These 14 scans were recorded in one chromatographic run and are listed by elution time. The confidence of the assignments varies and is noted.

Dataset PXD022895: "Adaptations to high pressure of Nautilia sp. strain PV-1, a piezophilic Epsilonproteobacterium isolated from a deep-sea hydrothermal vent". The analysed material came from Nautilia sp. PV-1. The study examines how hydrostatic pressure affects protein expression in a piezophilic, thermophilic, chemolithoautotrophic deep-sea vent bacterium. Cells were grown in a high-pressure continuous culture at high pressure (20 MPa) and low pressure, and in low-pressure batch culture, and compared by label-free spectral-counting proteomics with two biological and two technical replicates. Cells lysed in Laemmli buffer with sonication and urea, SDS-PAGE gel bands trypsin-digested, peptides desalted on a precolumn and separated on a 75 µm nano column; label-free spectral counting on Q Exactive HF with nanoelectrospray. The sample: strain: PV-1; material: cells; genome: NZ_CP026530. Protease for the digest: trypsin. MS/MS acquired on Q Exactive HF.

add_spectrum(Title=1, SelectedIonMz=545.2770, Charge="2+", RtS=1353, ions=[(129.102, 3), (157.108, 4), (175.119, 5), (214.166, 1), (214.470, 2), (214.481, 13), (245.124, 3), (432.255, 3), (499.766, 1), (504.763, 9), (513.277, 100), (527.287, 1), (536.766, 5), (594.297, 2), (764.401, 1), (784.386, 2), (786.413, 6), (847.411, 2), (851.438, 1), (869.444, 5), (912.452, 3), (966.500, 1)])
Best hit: RM(+15.99)PAGEAVSR
Conf.: fairly high
Intensity explained: 78% | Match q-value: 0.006 | Observed mass: 1088.539 Da
Peak annotations:
precursor-CH4SO++: 513.277
y(8): 786.413
y(1): 175.119
precursor-NH3++: 536.766
y(9)-CH4SO: 869.444
y(1)-H2O: 157.108
y(4): 432.255
y(2)-NH3: 245.124
b(6)-CH4SO: 594.297
b(8)-CH4SO: 764.401
b(9)-CH4SO: 851.438

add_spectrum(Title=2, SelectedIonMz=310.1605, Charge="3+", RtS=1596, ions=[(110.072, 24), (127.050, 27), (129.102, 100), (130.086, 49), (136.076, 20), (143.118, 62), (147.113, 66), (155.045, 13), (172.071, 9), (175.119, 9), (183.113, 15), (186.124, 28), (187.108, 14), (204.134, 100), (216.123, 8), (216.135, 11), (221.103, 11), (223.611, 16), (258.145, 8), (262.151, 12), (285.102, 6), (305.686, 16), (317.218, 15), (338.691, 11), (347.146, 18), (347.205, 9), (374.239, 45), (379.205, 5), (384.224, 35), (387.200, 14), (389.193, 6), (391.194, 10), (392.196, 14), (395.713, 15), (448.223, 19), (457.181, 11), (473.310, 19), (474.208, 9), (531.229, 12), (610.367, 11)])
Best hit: GNM(+15.99)HVGIGK
Conf.: high
Intensity explained: 59% | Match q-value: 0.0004 | Observed mass: 927.460 Da
Peak annotations:
y(2): 204.134
y(1)-H2O: 129.102
y(1): 147.113
y(1)-NH3: 130.086
y(4): 374.239
y(2)-H2O: 186.124
H immonium: 110.072
y(5): 473.310
y(6)++: 305.686
y(3): 317.218
y(2)-NH3: 187.108
b(2)-NH3: 155.045
y(6): 610.367
b(2): 172.071
y(7)-CH4SO++: 347.205
int M(+15.99)H: 285.102
y(7)++: 379.205

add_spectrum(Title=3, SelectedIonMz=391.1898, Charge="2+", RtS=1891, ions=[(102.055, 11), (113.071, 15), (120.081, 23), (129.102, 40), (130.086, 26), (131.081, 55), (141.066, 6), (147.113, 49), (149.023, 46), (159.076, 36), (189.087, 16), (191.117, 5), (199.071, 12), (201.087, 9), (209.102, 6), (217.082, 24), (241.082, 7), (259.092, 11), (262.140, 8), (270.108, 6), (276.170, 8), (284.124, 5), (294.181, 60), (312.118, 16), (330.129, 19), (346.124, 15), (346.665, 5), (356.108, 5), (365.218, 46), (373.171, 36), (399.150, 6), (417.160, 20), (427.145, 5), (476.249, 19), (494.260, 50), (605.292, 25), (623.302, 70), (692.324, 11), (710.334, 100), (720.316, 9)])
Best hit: ASEEAFK
Conf.: high
Intensity explained: 85% | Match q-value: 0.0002 | Observed mass: 780.365 Da
Peak annotations:
y(6): 710.334
y(5): 623.302
y(2): 294.181
a(2): 131.081
y(4): 494.260
y(1): 147.113
y(3): 365.218
y(1)-H2O: 129.102
b(2): 159.076
y(1)-NH3: 130.086
y(5)-H2O: 605.292
int SE: 217.082
F immonium: 120.081
b(4): 417.160
y(4)-H2O: 476.249
int EEA: 330.129
int EEA-H2O: 312.118
int SE-CO: 189.087
int SEE: 346.124
int SE-H2O: 199.071
E immonium: 102.055
int EE: 259.092
y(6)-H2O: 692.324
int EA: 201.087
y(2)-H2O: 276.170
int EE-H2O: 241.082
b(3)-H2O: 270.108
b(2)-H2O: 141.066
b(4)-H2O: 399.150
y(6)-H2O++: 346.665

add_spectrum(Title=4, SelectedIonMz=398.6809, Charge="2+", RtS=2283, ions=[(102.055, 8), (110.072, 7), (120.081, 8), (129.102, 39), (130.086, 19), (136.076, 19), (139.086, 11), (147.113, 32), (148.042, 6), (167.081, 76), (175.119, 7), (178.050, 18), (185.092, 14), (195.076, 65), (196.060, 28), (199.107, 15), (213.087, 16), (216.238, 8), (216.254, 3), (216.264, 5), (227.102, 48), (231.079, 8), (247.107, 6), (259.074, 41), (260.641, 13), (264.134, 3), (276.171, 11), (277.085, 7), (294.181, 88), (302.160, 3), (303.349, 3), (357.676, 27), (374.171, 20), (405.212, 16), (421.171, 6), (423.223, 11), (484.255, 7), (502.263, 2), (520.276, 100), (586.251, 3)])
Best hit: no confident match
Observed mass: 795.347 Da

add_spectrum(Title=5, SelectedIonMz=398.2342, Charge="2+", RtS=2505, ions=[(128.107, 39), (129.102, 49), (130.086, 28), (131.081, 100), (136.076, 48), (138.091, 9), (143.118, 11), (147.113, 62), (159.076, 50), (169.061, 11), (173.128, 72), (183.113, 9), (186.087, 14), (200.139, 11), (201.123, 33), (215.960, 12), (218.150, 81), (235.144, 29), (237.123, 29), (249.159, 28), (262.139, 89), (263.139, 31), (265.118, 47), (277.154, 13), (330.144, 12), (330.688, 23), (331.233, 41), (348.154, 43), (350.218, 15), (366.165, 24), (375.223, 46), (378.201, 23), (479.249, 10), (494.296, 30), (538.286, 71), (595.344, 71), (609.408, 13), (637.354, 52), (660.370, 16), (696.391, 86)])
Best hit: VTTYIAK
Conf.: high
Intensity explained: 49% | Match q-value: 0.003 | Observed mass: 794.454 Da
Peak annotations:
y(6): 696.391
y(2): 218.150
a(2): 173.128
y(5): 595.344
y(1): 147.113
y(1)-H2O: 129.102
Y immonium: 136.076
int TTY-H2O: 348.154
y(3): 331.233
b(2): 201.123
y(4): 494.296
y(1)-NH3: 130.086
int TTY: 366.165
int TYI: 378.201
y(2)-H2O: 200.139
int TTYI: 479.249
b(2)-H2O: 183.113

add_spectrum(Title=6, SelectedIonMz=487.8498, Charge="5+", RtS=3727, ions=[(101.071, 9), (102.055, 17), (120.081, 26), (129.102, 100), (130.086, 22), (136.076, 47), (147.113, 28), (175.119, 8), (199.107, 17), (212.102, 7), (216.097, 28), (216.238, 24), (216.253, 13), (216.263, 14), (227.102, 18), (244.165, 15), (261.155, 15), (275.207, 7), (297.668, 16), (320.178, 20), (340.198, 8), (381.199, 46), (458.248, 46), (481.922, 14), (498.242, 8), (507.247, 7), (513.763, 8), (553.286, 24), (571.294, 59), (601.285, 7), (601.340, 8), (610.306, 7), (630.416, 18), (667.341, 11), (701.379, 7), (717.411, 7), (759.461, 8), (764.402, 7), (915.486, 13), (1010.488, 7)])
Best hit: FKDYLQSQIGNPEGEDKPNKK
Conf.: fairly high
Intensity explained: 71% | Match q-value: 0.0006 | Observed mass: 2434.213 Da
Peak annotations:
y(1)-H2O: 129.102
y(10)++: 571.294
Y immonium: 136.076
y(10)+++: 381.199
y(8)++: 458.248
y(1): 147.113
int QS: 216.097
F immonium: 120.081
b(9)-H2O++: 553.286
y(1)-NH3: 130.086
int PE: 227.102
E immonium: 102.055
int PE-CO: 199.107
y(8): 915.486
b(5): 667.341
Q immonium: 101.071
y(9)-H2O++: 513.763
int KPN: 340.198
int NP: 212.102
y(2): 275.207
b(8): 1010.488

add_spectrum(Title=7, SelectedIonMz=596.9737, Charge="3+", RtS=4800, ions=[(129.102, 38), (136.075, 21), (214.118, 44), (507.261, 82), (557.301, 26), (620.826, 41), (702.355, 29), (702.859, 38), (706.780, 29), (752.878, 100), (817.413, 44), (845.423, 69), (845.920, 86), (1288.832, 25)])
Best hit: VGGATYQVPMEVRPER
Conf.: fairly high
Intensity explained: 82% | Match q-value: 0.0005 | Observed mass: 1787.899 Da
Peak annotations:
y(12)++: 752.878
y(15)++ isotope: 845.920
y(8)++: 507.261
y(15)++: 845.423
b(3): 214.118
y(10)++: 620.826
y(11)++ isotope: 702.859
a(2): 129.102
y(11)++: 702.355
Y immonium: 136.075

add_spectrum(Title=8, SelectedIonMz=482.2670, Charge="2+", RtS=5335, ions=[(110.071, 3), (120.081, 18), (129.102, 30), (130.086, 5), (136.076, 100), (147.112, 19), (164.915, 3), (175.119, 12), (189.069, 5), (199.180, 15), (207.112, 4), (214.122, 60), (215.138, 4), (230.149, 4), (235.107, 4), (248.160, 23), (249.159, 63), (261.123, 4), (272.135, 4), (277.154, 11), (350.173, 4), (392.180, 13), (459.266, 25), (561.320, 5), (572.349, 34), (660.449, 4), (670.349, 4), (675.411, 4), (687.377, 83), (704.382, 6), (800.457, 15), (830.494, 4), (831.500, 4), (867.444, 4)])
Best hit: YLDLGINR
Conf.: high
Intensity explained: 61% | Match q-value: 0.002 | Observed mass: 962.519 Da
Peak annotations:
Y immonium: 136.076
y(6): 687.377
a(2): 249.159
y(5): 572.349
y(4): 459.266
y(7): 800.457
b(3): 392.180
y(1): 175.119
b(2): 277.154
y(2)-NH3: 272.135
y(6)-NH3: 670.349

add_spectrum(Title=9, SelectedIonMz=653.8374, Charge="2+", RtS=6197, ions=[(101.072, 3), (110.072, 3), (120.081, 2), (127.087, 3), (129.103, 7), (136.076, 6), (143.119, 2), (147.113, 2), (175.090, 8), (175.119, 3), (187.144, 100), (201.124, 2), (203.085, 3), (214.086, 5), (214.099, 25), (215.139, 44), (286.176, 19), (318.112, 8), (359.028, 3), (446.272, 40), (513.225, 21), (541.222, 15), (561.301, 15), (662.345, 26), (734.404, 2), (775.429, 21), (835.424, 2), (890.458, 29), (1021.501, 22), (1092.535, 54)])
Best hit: TIAMDLTDGLTR
Conf.: high
Intensity explained: 79% | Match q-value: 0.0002 | Observed mass: 1305.660 Da
Peak annotations:
a(2): 187.144
y(10): 1092.535
b(2): 215.139
y(4): 446.272
y(8): 890.458
y(6): 662.345
y(9): 1021.501
y(7): 775.429
b(3): 286.176
y(5): 561.301
int AM-CO: 175.090
int AMD: 318.112
int AM: 203.085
y(1): 175.119

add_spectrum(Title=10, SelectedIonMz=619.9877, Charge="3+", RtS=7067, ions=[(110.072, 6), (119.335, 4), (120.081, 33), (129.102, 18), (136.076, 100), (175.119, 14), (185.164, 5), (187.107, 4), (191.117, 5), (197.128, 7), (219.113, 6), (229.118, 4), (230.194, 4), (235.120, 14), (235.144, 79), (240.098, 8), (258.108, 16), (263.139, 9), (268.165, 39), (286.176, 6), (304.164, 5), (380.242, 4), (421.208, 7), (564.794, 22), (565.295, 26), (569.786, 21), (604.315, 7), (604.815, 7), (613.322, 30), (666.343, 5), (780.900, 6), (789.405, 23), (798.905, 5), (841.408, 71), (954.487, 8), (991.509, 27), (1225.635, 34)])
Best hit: YVEQLPHGGEVVLFDR
Conf.: fairly high
Intensity explained: 67% | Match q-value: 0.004 | Observed mass: 1856.941 Da
Peak annotations:
Y immonium: 136.076
a(2): 235.144
y(11): 1225.635
F immonium: 120.081
y(11)++: 613.322
y(9): 991.509
y(10)++ isotope: 565.295
y(14)-H2O++: 789.405
y(10)++: 564.794
int EQ: 258.108
int PH: 235.120
y(1): 175.119
b(2): 263.139
int EQ-H2O: 240.098
y(11)-NH3++: 604.815
y(11)-H2O++: 604.315
H immonium: 110.072
y(3)++: 219.113
int VE: 229.118

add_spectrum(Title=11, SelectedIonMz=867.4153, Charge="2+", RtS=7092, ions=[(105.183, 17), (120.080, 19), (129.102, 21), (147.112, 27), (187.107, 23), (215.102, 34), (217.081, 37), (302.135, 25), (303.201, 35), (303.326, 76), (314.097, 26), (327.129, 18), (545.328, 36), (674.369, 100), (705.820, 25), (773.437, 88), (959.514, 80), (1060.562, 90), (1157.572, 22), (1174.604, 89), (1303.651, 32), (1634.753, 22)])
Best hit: VDSEENTWVELEGVK
Conf.: high
Intensity explained: 81% | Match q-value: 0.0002 | Observed mass: 1732.816 Da
Peak annotations:
y(6): 674.369
y(9): 1060.562
y(10): 1174.604
y(7): 773.437
y(8): 959.514
int SE: 217.081
y(5): 545.328
y(3): 303.201
b(2): 215.102
y(11): 1303.651
y(1): 147.112
b(3): 302.135
a(2): 187.107
y(10)-NH3: 1157.572
y(14): 1634.753
y(1)-H2O: 129.102

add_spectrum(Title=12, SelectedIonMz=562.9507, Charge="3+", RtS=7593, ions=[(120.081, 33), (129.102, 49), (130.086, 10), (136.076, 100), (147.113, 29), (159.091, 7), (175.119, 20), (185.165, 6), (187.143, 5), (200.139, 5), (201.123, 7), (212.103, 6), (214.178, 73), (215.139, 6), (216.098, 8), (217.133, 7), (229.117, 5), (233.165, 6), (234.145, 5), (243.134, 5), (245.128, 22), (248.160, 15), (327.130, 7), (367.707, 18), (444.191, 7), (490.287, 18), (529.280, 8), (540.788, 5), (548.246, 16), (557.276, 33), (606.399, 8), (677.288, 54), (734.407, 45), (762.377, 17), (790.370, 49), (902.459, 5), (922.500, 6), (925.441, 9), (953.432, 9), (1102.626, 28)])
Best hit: RFEDELYPFIETK
Conf.: high
Intensity explained: 70% | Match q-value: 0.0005 | Observed mass: 1685.830 Da
Peak annotations:
Y immonium: 136.076
b(5): 677.288
y(1)-H2O: 129.102
b(6): 790.370
y(6): 734.407
F immonium: 120.081
precursor-NH3+++: 557.276
y(1): 147.113
int PF: 245.128
y(6)++: 367.707
y(4): 490.287
a(6): 762.377
b(4): 548.246
y(2): 248.160
y(1)-NH3: 130.086
b(7): 953.432
a(7): 925.441
int PF-CO: 217.133
int EL-CO: 215.139
int EL: 243.134

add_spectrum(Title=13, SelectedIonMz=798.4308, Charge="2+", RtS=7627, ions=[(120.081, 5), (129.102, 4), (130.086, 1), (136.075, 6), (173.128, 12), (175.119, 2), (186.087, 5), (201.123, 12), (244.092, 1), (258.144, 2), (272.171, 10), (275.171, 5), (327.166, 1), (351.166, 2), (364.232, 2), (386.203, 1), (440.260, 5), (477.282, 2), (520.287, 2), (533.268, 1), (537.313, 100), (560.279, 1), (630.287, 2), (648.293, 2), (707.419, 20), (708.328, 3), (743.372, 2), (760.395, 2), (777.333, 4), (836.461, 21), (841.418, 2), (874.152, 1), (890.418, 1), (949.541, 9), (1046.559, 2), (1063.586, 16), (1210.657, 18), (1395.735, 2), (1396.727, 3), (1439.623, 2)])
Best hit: SLGQFNLEGIPPAPR
Conf.: high
Intensity explained: 86% | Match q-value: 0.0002 | Observed mass: 1594.847 Da
Peak annotations:
y(5): 537.313
y(8): 836.461
y(7): 707.419
y(11): 1210.657
y(10): 1063.586
b(2): 201.123
a(2): 173.128
y(2): 272.171
y(9): 949.541
F immonium: 120.081
int GQ: 186.087
y(4): 440.260
y(13) isotope: 1396.727
b(7)-NH3: 743.372
b(3): 258.144
y(1): 175.119
b(6)-NH3: 630.287
b(7): 760.395
y(13): 1395.735
y(5)-NH3: 520.287
y(10)-NH3: 1046.559
b(4): 386.203
b(5): 533.268

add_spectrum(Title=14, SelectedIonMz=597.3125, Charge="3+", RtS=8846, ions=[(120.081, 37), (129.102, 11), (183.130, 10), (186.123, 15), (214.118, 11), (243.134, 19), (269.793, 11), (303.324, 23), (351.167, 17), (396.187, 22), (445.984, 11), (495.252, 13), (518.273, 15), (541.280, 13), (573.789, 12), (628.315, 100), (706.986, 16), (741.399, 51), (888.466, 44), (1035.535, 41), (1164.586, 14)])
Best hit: EGLNVLEFFISTHGAR
Conf.: fairly high
Intensity explained: 80% | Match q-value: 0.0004 | Observed mass: 1788.916 Da
Peak annotations:
y(6): 628.315
y(7): 741.399
y(8): 888.466
y(9): 1035.535
F immonium: 120.081
b(4)-H2O: 396.187
int LE: 243.134
y(9)++: 518.273
int NV-CO: 186.123
y(10): 1164.586
y(5): 541.280
b(5)-H2O: 495.252
y(10)-H2O++: 573.789
int NV: 214.118